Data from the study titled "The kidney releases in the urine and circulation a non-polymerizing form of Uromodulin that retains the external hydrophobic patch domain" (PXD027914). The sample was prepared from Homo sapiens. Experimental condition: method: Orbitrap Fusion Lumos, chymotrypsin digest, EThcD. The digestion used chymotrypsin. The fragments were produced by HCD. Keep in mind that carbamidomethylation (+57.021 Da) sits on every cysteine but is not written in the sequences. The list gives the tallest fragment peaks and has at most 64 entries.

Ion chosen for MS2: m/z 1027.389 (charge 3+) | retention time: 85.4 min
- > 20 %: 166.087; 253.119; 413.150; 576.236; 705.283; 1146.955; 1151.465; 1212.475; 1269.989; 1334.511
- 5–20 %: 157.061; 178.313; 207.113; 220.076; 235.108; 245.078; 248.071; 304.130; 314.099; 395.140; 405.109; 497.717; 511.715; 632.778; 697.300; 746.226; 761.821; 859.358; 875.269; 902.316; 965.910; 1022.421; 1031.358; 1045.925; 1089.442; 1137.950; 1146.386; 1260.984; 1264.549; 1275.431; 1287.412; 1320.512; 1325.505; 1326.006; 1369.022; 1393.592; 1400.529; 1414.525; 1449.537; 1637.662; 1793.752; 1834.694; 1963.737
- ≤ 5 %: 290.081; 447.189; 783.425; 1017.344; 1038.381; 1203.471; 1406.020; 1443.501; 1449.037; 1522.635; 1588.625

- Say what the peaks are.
  166.087 → y1
220.076 → internal-CS-CO
235.108 → y2-H2O
245.078 → internal-ED
248.071 → internal-CS
253.119 → y2
290.081 → internal-EC
395.140 → y3-H2O
405.109 → internal-DEC
413.150 → y3
447.189 → internal-PGYE
511.715 → b8++
576.236 → b9++
632.778 → b10++
697.300 → b11++
705.283 → b5
761.821 → b12++
859.358 → b7
965.910 → b16++
1022.421 → b8
1045.925 → b17++
1089.442 → b18++
1137.950 → b19-H2O++
1146.955 → b19++
1151.465 → b9
1203.471 → b20-H2O++
1212.475 → b20++
1260.984 → b21-H2O++
1264.549 → b10
1269.989 → b21++
1287.412 → y10
1325.505 → b22-H2O++
1326.006 → b22-NH3++
1334.511 → b22++
1393.592 → b11
1406.020 → b23-NH3++
1414.525 → b23++
1443.501 → y12
1449.037 → b24-H2O++
1449.537 → b24-NH3++
1522.635 → b12
1637.662 → b13
1793.752 → b15

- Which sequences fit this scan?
  #1 ICRCDPGYELEEDGVHCSDMDECSF, probability 0.99